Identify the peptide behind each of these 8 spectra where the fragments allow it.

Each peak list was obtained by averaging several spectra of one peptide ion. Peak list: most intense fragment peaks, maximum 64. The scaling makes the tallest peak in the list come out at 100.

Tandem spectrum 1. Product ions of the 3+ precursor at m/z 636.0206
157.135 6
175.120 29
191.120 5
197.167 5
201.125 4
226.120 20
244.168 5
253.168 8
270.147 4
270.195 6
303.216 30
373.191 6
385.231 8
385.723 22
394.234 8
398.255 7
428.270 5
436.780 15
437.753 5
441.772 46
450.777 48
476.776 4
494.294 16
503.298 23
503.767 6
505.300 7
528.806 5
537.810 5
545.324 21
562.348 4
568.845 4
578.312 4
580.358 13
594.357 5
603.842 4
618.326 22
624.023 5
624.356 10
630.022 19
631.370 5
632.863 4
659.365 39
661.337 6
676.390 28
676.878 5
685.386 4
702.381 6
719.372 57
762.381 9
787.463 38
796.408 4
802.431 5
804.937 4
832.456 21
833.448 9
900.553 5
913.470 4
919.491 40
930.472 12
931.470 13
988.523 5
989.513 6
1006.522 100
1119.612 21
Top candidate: AFDLLWPYLIEELRK
Conf.: fairly high, 85%
Bonds covered: 4 of 14
Residues whose order the peaks leave open: A1-Y8, I10-E11, E12-L13, R14-K15
Fragment annotation: a2 = 191.120, internal-LR = 270.195, y2 = 303.216, y6-H2O^2 = 385.231, y6-NH3^2 = 385.723, y6^2 = 394.234, y7-H2O^2 = 441.772, y7^2 = 450.777, y4 = 545.324, precursor-H2O^3 = 630.022, y6 = 787.463, y7 = 900.553, b8-H2O = 988.523, b8-H2O iso1 = 989.513, b8 = 1006.522, b9 = 1119.612

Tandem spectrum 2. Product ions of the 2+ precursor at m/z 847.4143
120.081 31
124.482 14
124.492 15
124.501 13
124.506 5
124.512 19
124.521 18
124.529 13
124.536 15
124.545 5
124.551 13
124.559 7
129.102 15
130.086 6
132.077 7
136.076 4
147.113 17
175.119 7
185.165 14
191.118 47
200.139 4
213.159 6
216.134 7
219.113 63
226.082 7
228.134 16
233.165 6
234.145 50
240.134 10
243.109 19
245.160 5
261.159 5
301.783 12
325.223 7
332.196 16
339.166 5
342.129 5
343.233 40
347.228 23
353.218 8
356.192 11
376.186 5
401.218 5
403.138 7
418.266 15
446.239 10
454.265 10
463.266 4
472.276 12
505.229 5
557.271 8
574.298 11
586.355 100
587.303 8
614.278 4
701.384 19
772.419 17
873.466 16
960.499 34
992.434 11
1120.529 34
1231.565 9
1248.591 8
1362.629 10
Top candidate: AFLNQC[Carbamidomethyl]STADPAAISK
Conf.: high, 99%
Bonds covered: 13 of 15
Residues whose order the peaks leave open: A1-F2, P11-A12
Fragment annotation: immonium F = 120.081, y1-H2O = 129.102, y1-NH3 = 130.086, y1 = 147.113, a2 = 191.118, internal-LN-CO = 200.139, y2-H2O = 216.134, b2 = 219.113, internal-LN = 228.134, internal-FL-CO = 233.165, y2 = 234.145, internal-PAA = 240.134, internal-NQ = 243.109, internal-FL = 261.159, b3 = 332.196, y3 = 347.228, internal-PAAI = 353.218, internal-LNQ = 356.192, internal-NQC[Carbamidomethyl] = 403.138, y4 = 418.266, b4 = 446.239, y5-NH3 = 472.276, b5-NH3 = 557.271, b5 = 574.298, y6 = 586.355, y7 = 701.384, y8 = 772.419, y9 = 873.466, y10 = 960.499, y11 = 1120.529, y12-NH3 = 1231.565, y12 = 1248.591, y13 = 1362.629

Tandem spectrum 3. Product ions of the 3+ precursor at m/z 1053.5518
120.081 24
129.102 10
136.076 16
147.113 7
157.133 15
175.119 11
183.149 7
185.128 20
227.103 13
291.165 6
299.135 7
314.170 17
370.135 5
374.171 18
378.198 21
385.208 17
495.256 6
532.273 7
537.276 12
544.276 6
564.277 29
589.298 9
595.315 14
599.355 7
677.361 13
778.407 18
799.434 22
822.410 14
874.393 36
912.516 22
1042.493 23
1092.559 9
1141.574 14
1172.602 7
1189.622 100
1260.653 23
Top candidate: AIEAFGPLLPEFLGGSADLAPSNLTLWSGSK
Conf.: high, 99%
Bonds covered: 16 of 30
Residues whose order the peaks leave open: A1-I2, P7-L8, P10-L19, S22-L24, G29-S30
Fragment annotation: immonium F = 120.081, y1-H2O = 129.102, y1 = 147.113, a2 = 157.133, b2 = 185.128, internal-PE = 227.103, y3 = 291.165, internal-PSN = 299.135, b3 = 314.170, internal-PEF = 374.171, y4 = 378.198, b4 = 385.208, b5 = 532.273, internal-PEFLG = 544.276, y5 = 564.277, b6 = 589.298, y11^2 = 595.315, y6 = 677.361, y7 = 778.407, b8 = 799.434, b9 = 912.516, y10 = 1092.559, y11-NH3 = 1172.602, y11 = 1189.622, y12 = 1260.653

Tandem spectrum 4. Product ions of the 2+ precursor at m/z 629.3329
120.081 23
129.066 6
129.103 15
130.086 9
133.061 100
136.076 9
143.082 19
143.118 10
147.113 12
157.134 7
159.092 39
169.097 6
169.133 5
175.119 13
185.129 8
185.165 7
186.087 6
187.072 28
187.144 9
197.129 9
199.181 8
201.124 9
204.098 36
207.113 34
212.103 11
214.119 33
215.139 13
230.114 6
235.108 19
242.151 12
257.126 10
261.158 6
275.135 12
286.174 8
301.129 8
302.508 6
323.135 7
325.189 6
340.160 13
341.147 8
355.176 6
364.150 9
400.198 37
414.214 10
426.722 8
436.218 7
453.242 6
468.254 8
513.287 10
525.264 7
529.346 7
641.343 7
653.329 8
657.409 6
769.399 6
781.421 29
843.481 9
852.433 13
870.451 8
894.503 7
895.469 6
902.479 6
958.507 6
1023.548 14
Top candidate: ADIDWQALVAR
Conf.: fairly high, 90%
Bonds covered: 6 of 10
Residues whose order the peaks leave open: A1-D2, A7-A10
Fragment annotation: immonium W = 159.092, y1 = 175.119, b2 = 187.072, y5 = 529.346, y6 = 657.409, y7 = 843.481, y8 = 958.507

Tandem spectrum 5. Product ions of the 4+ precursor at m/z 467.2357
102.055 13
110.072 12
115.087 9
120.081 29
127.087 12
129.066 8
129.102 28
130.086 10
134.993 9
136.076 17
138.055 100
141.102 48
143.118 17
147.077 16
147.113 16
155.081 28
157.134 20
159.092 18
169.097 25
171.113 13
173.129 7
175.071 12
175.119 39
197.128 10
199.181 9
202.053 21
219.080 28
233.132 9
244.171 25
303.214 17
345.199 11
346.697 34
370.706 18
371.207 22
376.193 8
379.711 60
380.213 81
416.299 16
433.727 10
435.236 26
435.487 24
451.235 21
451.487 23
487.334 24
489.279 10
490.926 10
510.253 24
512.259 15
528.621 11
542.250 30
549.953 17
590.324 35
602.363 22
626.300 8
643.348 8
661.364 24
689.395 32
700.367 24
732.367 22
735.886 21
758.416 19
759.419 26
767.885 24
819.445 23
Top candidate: AM[Oxidation]LANM[Oxidation]RDELSDALKR
Conf.: high, 99%
Bonds covered: 9 of 15
Residues whose order the peaks leave open: A1-M2, N5-L10
Fragment annotation: immonium E = 102.055, b2-CH4SO = 155.081, y1 = 175.119, b2 = 219.080, y4^2 = 244.171, y2 = 303.214, y6^2 = 345.199, y3 = 416.299, precursor-CH4SO^4 = 451.235, precursor-CH4SO^4 iso1 = 451.487, y4 = 487.334, y13^3 = 512.259, y14^3 = 549.953, y5 = 602.363, y6 = 689.395, y12-CH4SO^2 = 700.367, y12^2 = 732.367, y13-CH4SO^2 = 735.886, y13^2 = 767.885

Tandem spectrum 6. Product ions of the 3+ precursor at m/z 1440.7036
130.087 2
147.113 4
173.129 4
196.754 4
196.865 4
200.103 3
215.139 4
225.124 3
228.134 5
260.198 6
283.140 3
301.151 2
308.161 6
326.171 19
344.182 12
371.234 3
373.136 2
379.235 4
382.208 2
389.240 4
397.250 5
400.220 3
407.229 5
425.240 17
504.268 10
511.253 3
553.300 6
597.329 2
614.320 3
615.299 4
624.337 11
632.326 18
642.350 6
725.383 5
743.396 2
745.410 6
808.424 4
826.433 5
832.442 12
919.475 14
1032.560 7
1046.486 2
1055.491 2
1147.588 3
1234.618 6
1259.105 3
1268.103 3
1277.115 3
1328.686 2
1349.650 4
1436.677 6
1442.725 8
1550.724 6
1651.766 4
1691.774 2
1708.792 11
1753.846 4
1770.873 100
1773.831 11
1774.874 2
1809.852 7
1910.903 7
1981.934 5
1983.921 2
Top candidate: AEGALSEIN[Deamidated]N[Deamidated]NLQR[Deamidated]IRELTVQASTGTNSDSDLSSIQDEIK
Conf.: very low, 15%
Competing matches: AEGALSEINN[Deamidated]N[Deamidated]LQR[Deamidated]IRELTVQASTGTNSDSDLSSIQDEIK (very low, 15%); AEGALSEIN[Deamidated]N[Deamidated]NLQRIR[Deamidated]ELTVQASTGTNSDSDLSSIQDEIK (very low, 10%); AEGALSEIN[Deamidated]NN[Deamidated]LQR[Deamidated]IRELTVQASTGTNSDSDLSSIQDEIK (very low, 10%)
Too few site-determining ions to place the modification firmly.
Fragment annotation, assuming the first: y1-NH3 = 130.087, y1 = 147.113, y2 = 260.198, internal-ELT-H2O = 326.171, internal-ELT = 344.182, y3-H2O = 371.234, internal-QDE = 373.136, y3 = 389.240, internal-TVQA = 400.220, y4 = 504.268, b6-H2O = 511.253, y5-H2O = 614.320, y5-NH3 = 615.299, y5 = 632.326, y6 = 745.410, y7 = 832.442, y8 = 919.475, y9 = 1032.560, y10 = 1147.588, y11 = 1234.618, y12 = 1349.650, y13 = 1436.677, b27^2 = 1442.725, y14 = 1550.724, y15 = 1651.766, y16-NH3 = 1691.774, y16 = 1708.792, y17 = 1809.852

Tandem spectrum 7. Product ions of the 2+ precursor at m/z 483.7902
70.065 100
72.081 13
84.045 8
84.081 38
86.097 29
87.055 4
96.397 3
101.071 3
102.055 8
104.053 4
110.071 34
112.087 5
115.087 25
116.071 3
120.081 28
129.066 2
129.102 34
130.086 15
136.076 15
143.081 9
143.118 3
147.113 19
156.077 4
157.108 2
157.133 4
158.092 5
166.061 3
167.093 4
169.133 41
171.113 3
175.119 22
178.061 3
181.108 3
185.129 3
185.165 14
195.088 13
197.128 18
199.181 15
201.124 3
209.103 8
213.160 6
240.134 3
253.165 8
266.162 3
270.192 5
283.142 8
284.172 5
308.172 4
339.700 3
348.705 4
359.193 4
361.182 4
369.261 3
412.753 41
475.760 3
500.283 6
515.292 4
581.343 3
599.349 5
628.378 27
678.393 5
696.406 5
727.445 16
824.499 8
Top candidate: AAPVIRPN[Deamidated]K
Conf.: high, 99%
Bonds covered: 6 of 8
Residues whose order the peaks leave open: P7-N8
Fragment annotation: immonium P = 70.065, immonium V = 72.081, immonium K-NH3 = 84.081, immonium L/I = 86.097, immonium R-NH3 = 112.087, a2 = 115.087, y1-H2O = 129.102, y1-NH3 = 130.086, b2 = 143.081, y1 = 147.113, internal-PV-CO = 169.133, internal-VI-CO = 185.165, internal-PV = 197.128, internal-VI = 213.160, b3 = 240.134, internal-IR = 270.192, y3 = 359.193, internal-VIR = 369.261, y7^2 = 412.753, y4 = 515.292, y5 = 628.378, internal-PVIRPN[Deamidated] = 678.393, y6 = 727.445, y7 = 824.499

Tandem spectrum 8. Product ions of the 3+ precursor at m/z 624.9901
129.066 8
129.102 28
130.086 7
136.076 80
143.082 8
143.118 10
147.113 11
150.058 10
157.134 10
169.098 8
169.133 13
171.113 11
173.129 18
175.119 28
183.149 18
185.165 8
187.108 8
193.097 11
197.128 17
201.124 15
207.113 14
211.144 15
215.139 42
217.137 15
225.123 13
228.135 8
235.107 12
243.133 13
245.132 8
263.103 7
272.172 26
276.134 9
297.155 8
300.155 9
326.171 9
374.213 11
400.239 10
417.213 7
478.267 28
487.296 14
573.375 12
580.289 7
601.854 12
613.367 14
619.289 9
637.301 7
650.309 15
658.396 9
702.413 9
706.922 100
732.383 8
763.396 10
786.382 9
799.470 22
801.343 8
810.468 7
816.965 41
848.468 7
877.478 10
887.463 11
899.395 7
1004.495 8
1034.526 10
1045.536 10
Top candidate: AAATGVM[Oxidation]PLDMPESVLVR
Conf.: medium, 75%
Competing matches: AAATGVMPLDM[Oxidation]PESVLVR (very low, 10%)
Too few site-determining ions to place the modification firmly.
Fragment annotation, assuming the first: b2 = 143.082, y1 = 175.119, b4-H2O = 297.155, y7^2 = 400.239, y5 = 573.375, y6 = 702.413, y7 = 799.470, y9 = 1045.536

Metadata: The analysed material came from Escherichia coli. Fragmentation technique: HCD.